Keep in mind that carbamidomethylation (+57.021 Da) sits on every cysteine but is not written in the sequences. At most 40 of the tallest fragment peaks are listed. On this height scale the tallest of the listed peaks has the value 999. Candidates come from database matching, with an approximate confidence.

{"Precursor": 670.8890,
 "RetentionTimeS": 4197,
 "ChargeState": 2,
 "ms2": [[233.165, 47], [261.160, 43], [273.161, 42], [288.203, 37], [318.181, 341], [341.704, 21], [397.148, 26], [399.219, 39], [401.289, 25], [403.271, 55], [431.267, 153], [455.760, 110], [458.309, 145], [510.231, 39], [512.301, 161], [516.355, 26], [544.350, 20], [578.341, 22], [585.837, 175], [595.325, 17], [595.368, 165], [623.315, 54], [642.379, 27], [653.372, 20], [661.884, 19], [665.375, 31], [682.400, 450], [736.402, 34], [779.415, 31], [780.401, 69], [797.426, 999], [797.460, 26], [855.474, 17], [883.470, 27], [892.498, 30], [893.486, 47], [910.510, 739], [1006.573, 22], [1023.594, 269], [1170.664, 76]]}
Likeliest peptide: GLFIIDSHGILR
Confidence: 0.99
Could also be: none found
PTMs: none
Molecular formula: C62H101N17O16
Precursor mass error: +1.7 ppm
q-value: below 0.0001
Observed mass: 1339.763 Da
Matched peaks:
internal LF-CO 233.165
internal LF 261.160
y2 288.203
b3 318.181
y6(2+) 341.704
internal DSHG 397.148
y7(2+) 399.219
y3 401.289
a4 403.271
b4 431.267
y8(2+) 455.760
y4 458.309
y9(2+) 512.301
a5 516.355
b5 544.350
y5-NH3 578.341
y10(2+) 585.837
y5 595.368
y11(2+) 642.379
precursor-H2O(2+) 661.884
y6-NH3 665.375
y6 682.400
y7-H2O 779.415
y7-NH3 780.401
y7 797.426
a8 855.474
b8 883.470
y8-H2O 892.498
y8-NH3 893.486
y8 910.510
y9-NH3 1006.573
y9 1023.594
y10 1170.664

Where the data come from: Organism of origin: Adineta vaga. Bdelloid rotifer Adineta vaga was exposed to X-ray radiation and its soluble proteome was compared with non-irradiated animals at several times after irradiation. The aim was to find proteins induced by ionizing radiation, such as a horizontally acquired DNA ligase. Sample details: material: whole animal soluble protein extract. Enzyme used for proteolysis: trypsin. Spectrometer: timsTOF Pro.